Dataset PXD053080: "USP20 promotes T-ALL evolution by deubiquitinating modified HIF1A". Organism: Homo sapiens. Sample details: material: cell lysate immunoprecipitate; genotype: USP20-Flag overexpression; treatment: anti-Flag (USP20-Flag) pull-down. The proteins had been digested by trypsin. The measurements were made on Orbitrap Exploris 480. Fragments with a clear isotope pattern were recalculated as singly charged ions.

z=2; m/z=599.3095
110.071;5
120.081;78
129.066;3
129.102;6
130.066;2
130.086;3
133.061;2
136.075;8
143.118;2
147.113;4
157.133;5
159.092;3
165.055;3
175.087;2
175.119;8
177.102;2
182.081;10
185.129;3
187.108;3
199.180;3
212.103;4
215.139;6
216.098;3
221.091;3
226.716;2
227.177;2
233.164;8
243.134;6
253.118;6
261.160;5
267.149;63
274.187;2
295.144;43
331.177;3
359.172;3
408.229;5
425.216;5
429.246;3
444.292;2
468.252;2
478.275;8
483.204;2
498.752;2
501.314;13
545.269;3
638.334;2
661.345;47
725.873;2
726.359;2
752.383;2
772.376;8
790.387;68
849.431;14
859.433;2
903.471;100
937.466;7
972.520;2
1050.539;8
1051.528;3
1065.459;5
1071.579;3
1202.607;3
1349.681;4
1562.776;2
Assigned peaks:
175.119: y1
274.187: y2
444.292: y4
501.314: y5
661.345: y6
331.177: y6^2
790.387: y7
903.471: y8
1050.539: y9
295.144: b2
408.229: b3
772.376: y7-H2O
267.149: a2
215.139: int(LE-CO)
233.164: int(FL-CO)
243.134: int(LE)
261.160: int(FL)
120.081: imm(F)
Potential peptides:
- FFLEC[Carbamidomethyl]GGLVR: 99%
Calculated mass: 1196.6012 Da
Error: +2.7 ppm
Explained intensity: 73%
Bonds covered: 8 of 9
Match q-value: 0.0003
Cleavage: one end was not made by the enzyme
Order taken from the database: G7-L8